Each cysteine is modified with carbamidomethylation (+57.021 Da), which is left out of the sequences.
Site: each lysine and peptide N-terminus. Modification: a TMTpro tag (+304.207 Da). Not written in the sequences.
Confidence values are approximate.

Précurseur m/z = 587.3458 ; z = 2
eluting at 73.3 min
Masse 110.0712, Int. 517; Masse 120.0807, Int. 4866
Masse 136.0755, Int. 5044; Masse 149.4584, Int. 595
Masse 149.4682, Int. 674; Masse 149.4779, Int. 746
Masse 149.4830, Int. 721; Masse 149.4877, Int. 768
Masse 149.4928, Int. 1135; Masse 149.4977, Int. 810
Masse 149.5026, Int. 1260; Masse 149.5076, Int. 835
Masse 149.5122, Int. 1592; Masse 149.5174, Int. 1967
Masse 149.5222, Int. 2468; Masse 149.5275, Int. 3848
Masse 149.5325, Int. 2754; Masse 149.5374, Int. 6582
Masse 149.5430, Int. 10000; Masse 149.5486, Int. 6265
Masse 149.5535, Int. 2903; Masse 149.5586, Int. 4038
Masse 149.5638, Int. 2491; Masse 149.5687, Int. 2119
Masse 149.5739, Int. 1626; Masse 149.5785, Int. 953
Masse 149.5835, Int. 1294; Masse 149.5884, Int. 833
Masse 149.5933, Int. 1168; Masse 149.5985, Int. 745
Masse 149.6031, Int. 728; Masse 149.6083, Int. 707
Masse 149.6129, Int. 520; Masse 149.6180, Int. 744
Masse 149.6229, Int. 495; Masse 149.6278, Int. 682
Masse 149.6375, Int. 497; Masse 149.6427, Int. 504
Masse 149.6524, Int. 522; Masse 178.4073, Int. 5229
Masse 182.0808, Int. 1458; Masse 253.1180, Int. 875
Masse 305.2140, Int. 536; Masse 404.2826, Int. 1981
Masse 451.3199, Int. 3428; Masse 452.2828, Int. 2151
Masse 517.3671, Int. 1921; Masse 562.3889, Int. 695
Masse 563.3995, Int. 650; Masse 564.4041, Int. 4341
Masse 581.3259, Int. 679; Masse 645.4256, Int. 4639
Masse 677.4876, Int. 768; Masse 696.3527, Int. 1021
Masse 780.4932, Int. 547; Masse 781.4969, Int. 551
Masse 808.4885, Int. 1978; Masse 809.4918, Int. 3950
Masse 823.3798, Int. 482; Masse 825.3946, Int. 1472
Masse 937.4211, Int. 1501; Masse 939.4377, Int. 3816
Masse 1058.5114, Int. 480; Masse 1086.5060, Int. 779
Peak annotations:
mz,ion
136.08,immonium Y
182.08,y1
253.12,y2
305.21,cleaved tag
404.28,b1
517.37,b2
645.43,b3
780.49,a4
781.50,a4+i
808.49,b4
Rank 1: VIQYLAY - uncertain
Neutral mass: 1172.677 Da

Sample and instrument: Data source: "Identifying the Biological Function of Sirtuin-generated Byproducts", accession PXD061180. Sample species: Homo sapiens. Sample conditions: strain: HCT116; material: cell lysate; extract: soluble fraction after 48-58 °C heat gradient; multiplexed treatments: water control, O-acetyl-ADP-ribose, ADP-ribose, nicotinamide, NAD, AMP (1 mM each). Cleavage enzyme: trypsin. The mass spectrometer used was Orbitrap Fusion Lumos, with HCD as the fragmentation method.